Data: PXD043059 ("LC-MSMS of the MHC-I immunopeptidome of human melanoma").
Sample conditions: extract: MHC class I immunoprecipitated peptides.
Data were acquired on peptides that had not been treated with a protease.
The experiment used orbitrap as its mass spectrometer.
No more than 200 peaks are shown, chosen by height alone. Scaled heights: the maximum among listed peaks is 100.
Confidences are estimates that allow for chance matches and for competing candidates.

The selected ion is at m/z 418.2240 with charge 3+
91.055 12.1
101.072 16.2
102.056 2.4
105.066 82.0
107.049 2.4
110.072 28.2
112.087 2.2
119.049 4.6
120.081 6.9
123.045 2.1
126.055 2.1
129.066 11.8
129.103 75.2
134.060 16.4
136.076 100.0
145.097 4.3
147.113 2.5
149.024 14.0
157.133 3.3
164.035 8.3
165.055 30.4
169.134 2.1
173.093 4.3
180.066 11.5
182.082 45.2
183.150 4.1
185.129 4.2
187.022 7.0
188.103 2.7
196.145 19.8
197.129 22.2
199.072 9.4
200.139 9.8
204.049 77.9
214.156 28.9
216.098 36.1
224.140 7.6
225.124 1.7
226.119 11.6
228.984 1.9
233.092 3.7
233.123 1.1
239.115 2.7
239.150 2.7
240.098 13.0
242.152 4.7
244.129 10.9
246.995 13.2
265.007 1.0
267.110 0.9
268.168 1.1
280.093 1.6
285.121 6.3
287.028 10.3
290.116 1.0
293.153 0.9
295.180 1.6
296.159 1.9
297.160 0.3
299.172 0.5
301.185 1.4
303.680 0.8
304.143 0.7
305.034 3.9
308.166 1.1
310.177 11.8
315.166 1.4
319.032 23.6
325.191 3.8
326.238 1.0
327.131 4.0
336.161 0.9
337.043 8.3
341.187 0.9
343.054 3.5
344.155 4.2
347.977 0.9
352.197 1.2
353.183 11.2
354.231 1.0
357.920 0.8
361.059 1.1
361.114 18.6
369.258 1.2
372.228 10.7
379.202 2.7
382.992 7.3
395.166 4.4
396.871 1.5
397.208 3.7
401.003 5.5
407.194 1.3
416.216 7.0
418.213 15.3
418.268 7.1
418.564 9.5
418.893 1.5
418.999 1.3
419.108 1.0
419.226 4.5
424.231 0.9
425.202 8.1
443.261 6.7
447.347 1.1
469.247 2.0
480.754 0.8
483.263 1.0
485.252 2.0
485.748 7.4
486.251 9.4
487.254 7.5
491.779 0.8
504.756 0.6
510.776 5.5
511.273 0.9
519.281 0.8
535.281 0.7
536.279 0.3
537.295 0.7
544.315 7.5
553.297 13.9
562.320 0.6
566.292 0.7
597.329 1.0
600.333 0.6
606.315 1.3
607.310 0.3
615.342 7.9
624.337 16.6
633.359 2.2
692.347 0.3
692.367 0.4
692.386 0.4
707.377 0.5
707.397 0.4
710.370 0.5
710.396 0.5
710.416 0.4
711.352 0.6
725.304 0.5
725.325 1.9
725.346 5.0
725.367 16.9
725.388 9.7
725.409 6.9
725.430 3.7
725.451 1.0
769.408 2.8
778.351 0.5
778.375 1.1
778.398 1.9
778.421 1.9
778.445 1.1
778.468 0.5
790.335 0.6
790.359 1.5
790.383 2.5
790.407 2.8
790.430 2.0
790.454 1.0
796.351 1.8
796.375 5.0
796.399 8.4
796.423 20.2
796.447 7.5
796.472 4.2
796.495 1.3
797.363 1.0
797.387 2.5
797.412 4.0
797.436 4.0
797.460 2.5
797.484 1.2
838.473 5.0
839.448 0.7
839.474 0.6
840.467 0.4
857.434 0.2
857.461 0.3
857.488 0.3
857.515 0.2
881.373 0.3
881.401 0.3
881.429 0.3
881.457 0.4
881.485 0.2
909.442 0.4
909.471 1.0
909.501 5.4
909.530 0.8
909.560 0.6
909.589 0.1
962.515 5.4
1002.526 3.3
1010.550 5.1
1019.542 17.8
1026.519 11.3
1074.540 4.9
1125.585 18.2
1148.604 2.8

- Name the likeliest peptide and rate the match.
  SQQIATAKDKY
Est. probability: 0.99

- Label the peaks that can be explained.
  136.076 imm. Y | 182.082 y1 | 216.098 b2 | 796.423 y7 | 1019.542 y9-H2O | 624.337 y5 | 101.072 imm. Q | 553.297 y4 | 310.177 y2 | 226.119 internal ATA-H2O | 244.129 internal ATA | 725.388 y6 | 199.072 b2-NH3 | 425.202 y3 | 416.216 internal TAKD | 443.261 internal AKDK | 510.776 y9-NH3++ | 909.501 y8 | 344.155 b3 | 327.131 b3-NH3 | 1148.604 y10-NH3 | 188.103 a2 | 778.421 y7-H2O | 315.166 internal AKD | 301.185 internal TAK | 606.315 y5-H2O | 407.194 y3-H2O | 293.153 y2-NH3 | 519.281 y9++ | 535.281 y4-H2O | 707.377 y6-H2O | 607.310 y5-NH3

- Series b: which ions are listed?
  b2 and b3.

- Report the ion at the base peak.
  The identity of the m/z 136.076 peak is imm. Y: the immonium ion of tyrosine.

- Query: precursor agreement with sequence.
  m/z calculated: 418.2226. Resulting error: +3.4 ppm.